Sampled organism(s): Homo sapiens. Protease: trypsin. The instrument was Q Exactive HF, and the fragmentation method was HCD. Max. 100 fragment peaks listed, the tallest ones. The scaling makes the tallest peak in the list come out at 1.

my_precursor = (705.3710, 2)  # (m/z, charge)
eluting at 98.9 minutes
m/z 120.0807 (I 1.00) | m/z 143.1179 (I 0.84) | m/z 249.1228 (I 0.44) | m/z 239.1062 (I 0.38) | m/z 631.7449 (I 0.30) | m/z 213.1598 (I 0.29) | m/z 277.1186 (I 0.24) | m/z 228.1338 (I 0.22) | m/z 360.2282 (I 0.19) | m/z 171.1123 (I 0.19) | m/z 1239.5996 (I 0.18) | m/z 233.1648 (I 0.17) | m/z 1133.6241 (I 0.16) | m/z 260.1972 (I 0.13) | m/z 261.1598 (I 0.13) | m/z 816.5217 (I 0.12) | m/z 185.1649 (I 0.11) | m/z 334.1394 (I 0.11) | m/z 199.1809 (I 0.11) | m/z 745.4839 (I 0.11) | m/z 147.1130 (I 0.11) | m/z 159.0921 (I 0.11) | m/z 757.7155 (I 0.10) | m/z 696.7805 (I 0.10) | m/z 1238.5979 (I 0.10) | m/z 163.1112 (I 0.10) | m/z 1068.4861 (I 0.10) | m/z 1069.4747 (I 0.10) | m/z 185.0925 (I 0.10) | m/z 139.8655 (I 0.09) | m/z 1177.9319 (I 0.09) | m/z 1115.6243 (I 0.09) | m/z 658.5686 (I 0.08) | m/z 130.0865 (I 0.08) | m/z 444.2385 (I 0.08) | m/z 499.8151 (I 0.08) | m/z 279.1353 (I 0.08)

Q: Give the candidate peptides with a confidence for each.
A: FEGEMASLTAILK
Probability: 99%

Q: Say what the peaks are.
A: 147.11 y1, 260.20 y2, 745.48 y7, 816.52 y8, 1133.62 y11, 277.12 b2, 334.14 b3, 130.09 y1-NH3, 1115.62 y11-H2O, 249.12 a2, 120.08 imm F

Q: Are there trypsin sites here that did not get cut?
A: None.

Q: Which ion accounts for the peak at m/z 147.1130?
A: Identity of m/z 147.1130: y1 - the last residue (K), charge 1+.

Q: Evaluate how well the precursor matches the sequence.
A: The m/z should be 705.3709 in theory, so the error is +0.2 ppm.

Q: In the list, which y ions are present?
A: y1, y2, y7, y8 and y11.